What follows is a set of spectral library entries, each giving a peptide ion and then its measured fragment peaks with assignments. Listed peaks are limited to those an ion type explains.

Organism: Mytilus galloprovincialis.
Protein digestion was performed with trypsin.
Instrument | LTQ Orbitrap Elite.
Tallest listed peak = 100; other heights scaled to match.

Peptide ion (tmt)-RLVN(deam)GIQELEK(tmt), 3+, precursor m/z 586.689
101.070 (47) imm(Q),
102.055 (16) imm(E),
230.170 (100) cleaved tag,
357.230 (24) b4^2+,
376.276 (83) y1,
482.330 (24) b2-17,
505.318 (95) y2,
581.397 (27) b3-17,
598.426 (21) b3,
618.403 (87) y3,
696.424 (20) b4-17,
713.450 (64) b4,
729.436 (17) y4-18,
747.445 (78) y4,
753.446 (69) b5-17,
770.471 (42) b5,
855.562 (44) a6,
858.478 (28) y5-17,
875.507 (36) y5,
883.553 (19) b6,
1045.609 (73) y7
Chance of being right: 99%

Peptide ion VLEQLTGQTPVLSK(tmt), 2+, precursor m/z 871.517
101.071 (9) imm(Q),
169.134 (6) internal-PV-28,
185.164 (21) a2,
197.128 (9) internal-PV,
213.159 (25) b2,
215.139 (5) internal-LT,
230.170 (24) cleaved tag,
240.097 (10) internal-EQ-18,
242.149 (5) internal-QL,
243.133 (7) internal-LE,
258.108 (14) internal-EQ,
287.135 (8) internal-TGQ,
298.176 (5) internal-TPV,
342.201 (12) b3,
353.181 (5) internal-LEQ-18,
371.192 (11) internal-LEQ,
376.275 (18) y1,
388.182 (4) internal-TGQT,
463.307 (30) y2,
470.259 (7) b4,
576.391 (30) y3,
675.461 (9) y4,
772.512 (100) y5,
873.560 (24) y6,
1001.610 (5) y7,
1058.639 (25) y8,
1159.684 (24) y9
Chance of being right: 99%

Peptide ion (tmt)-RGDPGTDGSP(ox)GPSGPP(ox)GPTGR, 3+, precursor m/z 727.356
143.081 (10) internal-P(ox)G-28,
171.076 (15) internal-P(ox)G,
386.271 (8) b1,
487.263 (16) y5,
541.293 (34) b3-17,
558.320 (96) b3,
583.284 (10) y6-17,
600.310 (69) y6,
680.338 (21) y7-17,
695.366 (7) b5-17,
697.363 (74) y7,
737.354 (8) y8-17,
754.385 (70) y8,
841.418 (79) y9,
911.437 (10) b7-17,
928.469 (36) b7,
938.468 (57) y10,
968.461 (9) b8-17,
985.488 (18) b8,
995.491 (77) y11,
1044.527 (62) a9,
1072.526 (38) b9,
1108.538 (100) y12,
1242.591 (20) b11,
1252.591 (30) y14,
1622.737 (38) y18
Chance of being right: 90%

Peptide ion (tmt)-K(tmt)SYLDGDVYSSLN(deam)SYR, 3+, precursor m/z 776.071
136.076 (36) imm(Y),
175.119 (33) y1,
230.171 (78) cleaved tag,
321.156 (9) y2-17,
425.214 (100) y3,
540.242 (30) y4,
740.354 (11) y6,
827.387 (20) y7,
837.524 (9) b3,
1065.636 (11) b5,
1089.519 (23) y9,
1237.691 (32) b7,
1261.563 (29) y11,
1376.592 (15) y12
Chance of being right: 99%